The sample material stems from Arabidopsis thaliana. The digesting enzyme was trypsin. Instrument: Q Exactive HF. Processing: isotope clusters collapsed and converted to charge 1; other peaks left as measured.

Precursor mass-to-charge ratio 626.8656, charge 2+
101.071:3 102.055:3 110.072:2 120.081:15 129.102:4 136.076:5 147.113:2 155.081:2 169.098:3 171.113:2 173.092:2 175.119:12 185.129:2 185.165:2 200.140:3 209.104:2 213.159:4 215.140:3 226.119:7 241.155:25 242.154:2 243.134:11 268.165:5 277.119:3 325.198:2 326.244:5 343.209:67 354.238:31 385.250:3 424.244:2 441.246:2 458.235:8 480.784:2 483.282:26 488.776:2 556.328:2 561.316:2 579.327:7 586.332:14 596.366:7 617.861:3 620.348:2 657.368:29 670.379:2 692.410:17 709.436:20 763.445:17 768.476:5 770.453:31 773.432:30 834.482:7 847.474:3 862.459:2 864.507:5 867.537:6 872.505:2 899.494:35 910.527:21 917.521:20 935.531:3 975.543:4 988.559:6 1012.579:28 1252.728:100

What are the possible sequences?
[Formyl]-IVLELAKDPAR, probability 0.90

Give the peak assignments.
102.055 = E immonium; 169.098 = internal PA; 175.119 = y1; 185.129 = internal LA; 200.140 = internal AK; 213.159 = a2; 215.140 = internal LE-28; 241.155 = b2; 243.134 = internal LE; 325.198 = y3-18; 326.244 = a3; 343.209 = y3; 354.238 = b3; 441.246 = y8-18(2+); 458.235 = y4; 483.282 = b4; 556.328 = y10(2+); 586.332 = y5; 596.366 = b5; 617.861 = p-18(2+); 657.368 = y6; 770.453 = y7; 899.494 = y8; 910.527 = b8; 1012.579 = y9; 1252.728 = p

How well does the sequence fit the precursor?
The theoretical value, m/z 626.8666, yields a relative error of -1.6 ppm.

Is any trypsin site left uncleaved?
The sequence shows 1: after K7.